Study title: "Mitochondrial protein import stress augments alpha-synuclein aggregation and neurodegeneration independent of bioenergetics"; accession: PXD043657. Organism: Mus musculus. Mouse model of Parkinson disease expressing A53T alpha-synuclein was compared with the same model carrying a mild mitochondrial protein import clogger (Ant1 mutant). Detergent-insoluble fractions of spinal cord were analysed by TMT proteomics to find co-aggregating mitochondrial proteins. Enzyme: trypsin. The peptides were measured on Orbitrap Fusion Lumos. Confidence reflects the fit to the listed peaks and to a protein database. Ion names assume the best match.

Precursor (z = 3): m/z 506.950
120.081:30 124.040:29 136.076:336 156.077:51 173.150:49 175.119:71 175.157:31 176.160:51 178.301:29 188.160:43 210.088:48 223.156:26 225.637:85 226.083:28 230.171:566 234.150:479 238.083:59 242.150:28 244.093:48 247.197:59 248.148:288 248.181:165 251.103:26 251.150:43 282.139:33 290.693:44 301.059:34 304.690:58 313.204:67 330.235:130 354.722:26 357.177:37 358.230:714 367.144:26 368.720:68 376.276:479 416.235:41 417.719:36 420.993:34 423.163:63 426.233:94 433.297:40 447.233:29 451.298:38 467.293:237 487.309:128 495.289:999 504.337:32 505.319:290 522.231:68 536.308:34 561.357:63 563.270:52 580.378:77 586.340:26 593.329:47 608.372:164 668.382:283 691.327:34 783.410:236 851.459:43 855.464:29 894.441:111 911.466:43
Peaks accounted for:
  376.276 y(1) +K[+229.1629]
  505.319 y(2) +E
  668.382 y(3) +Y
  783.410 y(4) +D
  911.466 y(5) +Q
  358.230 b(1) +[+229.1629]-Q
  495.289 b(2) +H
  248.148 b(2)^2
  608.372 b(3) +L
  304.690 b(3)^2
  368.720 b(4)^2 +Q
  851.459 b(5) +D
  426.233 b(5)^2
  487.309 y(2)-18
  894.441 y(5)-17
  447.233 y(5)-18^2
  417.719 b(5)-17^2
  330.235 a(1)
  467.293 a(2)
  580.378 a(3)
  223.156 int. HL-28
  242.150 int. LQ
  244.093 int. QD
  251.150 int. HL
  357.177 int. LQD
  136.076 immonium Y
  230.171 intact tag
Peptide: [+229.1629]-QHLQDYEK[+229.1629]
Chance of being right: 0.99
Mods: a TMT 6/10/11-plex tag on the N-terminus and a TMT 6/10/11-plex tag on K8
Elemental formula: C62[13C]8H109N15[15N]2O20
Calculated mass: 1517.8244 Da
From protein: Protein phosphatase 1L (Ppm1l, Q8BHN0)
Residues: 149-156
Species: Mus musculus
Order not shown by the fragments: none